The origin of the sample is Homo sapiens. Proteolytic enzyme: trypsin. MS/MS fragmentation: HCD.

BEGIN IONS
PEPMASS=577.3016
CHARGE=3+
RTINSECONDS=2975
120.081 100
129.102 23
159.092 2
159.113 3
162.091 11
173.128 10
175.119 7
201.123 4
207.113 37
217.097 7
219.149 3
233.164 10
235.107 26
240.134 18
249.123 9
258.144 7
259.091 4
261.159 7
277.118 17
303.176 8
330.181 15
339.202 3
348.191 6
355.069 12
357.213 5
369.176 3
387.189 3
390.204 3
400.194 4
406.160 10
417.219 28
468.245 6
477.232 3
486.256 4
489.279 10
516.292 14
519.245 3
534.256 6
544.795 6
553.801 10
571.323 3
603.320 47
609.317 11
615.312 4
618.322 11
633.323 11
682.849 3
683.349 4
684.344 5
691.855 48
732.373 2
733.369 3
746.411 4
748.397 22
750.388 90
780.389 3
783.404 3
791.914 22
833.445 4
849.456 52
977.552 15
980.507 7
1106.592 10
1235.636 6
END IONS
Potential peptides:
1. FSIFEEKVFSVNGAR: very high
Modified residues: none
Formula: C80H120N20O23
Calculated monoisotopic mass: 1728.8835 Da
Mass error: -0.3 ppm
Bond coverage: 13 of 14
Protein's organism: Homo sapiens
Observed mass: 1728.883 Da
Order not shown by the fragments: G13-A14
Fragment annotation: 120.081 = F immonium, 750.388 = y7, 849.456 = y8, 691.855 = y12^2, 603.320 = y6, 207.113 = a2, 417.219 = y4, 235.107 = b2, 791.914 = y14^2, 748.397 = y13^2, 240.134 = internal EK-18, 277.118 = internal FE, 330.181 = b3-18, 977.552 = y9, 516.292 = y5, 609.317 = y11-18^2, 618.322 = y11^2, 233.164 = internal IF-28, 406.160 = internal FEE, 1106.592 = y10, 489.279 = y9^2, 553.801 = y10^2, 173.128 = internal SI-28, 249.123 = internal FE-28, 303.176 = y3, 175.119 = y1, 261.159 = internal IF, 980.507 = b8, 258.144 = internal EK, 217.097 = b2-18, 348.191 = b3, 1235.636 = y11, 534.256 = internal FEEK, 544.795 = y10-18^2, 357.213 = internal EKV, 201.123 = internal SI, 400.194 = y4-17, 683.349 = y12-17^2, 486.256 = internal EEKV, 259.091 = internal EE, 682.849 = y12-18^2, 369.176 = internal EEK-18, 390.204 = internal IFE, 477.232 = internal SIFE, 339.202 = internal EKV-18, 519.245 = internal IFEE, 783.404 = y14-17^2, 387.189 = internal EEK, 732.373 = y7-18